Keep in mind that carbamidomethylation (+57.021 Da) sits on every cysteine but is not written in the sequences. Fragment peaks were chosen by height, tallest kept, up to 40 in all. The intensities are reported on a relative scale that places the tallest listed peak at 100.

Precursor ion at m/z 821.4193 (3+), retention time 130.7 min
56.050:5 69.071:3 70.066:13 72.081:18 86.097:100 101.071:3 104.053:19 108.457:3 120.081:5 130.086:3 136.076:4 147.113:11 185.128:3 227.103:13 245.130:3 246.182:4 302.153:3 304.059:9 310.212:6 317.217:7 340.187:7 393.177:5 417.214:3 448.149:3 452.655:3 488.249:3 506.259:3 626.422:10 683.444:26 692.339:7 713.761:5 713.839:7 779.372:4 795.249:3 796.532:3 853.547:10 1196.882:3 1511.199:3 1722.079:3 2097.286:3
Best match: IASYAWSACEPEIMGIGPVIAVK (confidence 0.99)
Modifications: only the fixed ones
Elemental formula: C112H176N26O32S2
Monoisotopic mass: 2461.2385 Da
Matched intensity: 83%
Cleavages seen: 11 of 22
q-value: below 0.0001
Measured neutral mass: 2461.236 Da
Matched peaks: 86.097 (Imm-L/I), 683.444 (y7), 104.053 (Imm-M), 72.081 (Imm-V), 70.066 (Imm-P), 227.103 (internal EP), 147.113 (y1), 626.422 (y6), 853.547 (y9), 317.217 (y3), 692.339 (b6), 340.187 (internal PEI), 310.212 (internal PVI), 393.177 (internal ASYA), 779.372 (b7), 136.076 (Imm-Y), 246.182 (y2), 506.259 (b5), 488.249 (b5-H2O), 448.149 (internal SACE), 417.214 (b4-H2O), 130.086 (y1-NH3), 302.153 (internal IMG), 245.130 (internal IM), 796.532 (y8), 185.128 (b2)

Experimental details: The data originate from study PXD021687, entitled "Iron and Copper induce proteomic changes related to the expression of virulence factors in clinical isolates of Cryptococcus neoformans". The sample is from Cryptococcus neoformans VNI. Recorded for this sample: strain: clinical isolate 2807 (VNI); material: cytoplasmic protein extract of yeast cells; medium: minimal medium. Digested with trypsin. Measured on Q Exactive HF.